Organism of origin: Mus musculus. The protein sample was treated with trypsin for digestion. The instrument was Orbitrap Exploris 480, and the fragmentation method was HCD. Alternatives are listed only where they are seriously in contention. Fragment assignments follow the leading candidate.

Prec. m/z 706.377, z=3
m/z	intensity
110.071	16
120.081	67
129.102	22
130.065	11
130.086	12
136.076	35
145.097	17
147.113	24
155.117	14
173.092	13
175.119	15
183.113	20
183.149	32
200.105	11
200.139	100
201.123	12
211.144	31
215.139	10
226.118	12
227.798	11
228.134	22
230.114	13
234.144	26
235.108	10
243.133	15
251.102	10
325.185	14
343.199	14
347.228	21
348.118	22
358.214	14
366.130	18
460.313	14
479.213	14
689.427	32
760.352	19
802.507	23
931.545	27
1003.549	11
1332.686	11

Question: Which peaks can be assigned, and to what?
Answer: 147.113 [y1], 234.144 [y2], 347.228 [y3], 460.313 [y4], 689.427 [y6], 802.507 [y7], 931.545 [y8], 228.134 [b2], 325.185 [b3], 129.102 [y1-H2O], 130.086 [y1-NH3], 200.139 [a2], 183.113 [internal LS-H2O], 183.149 [internal LP-CO], 200.105 [internal AQ], 201.123 [internal LS], 211.144 [internal LP], 215.139 [internal LT], 230.114 [internal TQ], 235.108 [internal FS], 243.133 [internal EL], 343.199 [internal LTQ], 358.214 [internal PLF], 120.081 [Imm-F]

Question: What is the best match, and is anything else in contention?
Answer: {"NLPLFSEGEAQELTQILSK": "confident, 99%"}

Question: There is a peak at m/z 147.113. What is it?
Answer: m/z 147.113 represents y1, namely the last residue (K), charge 1+.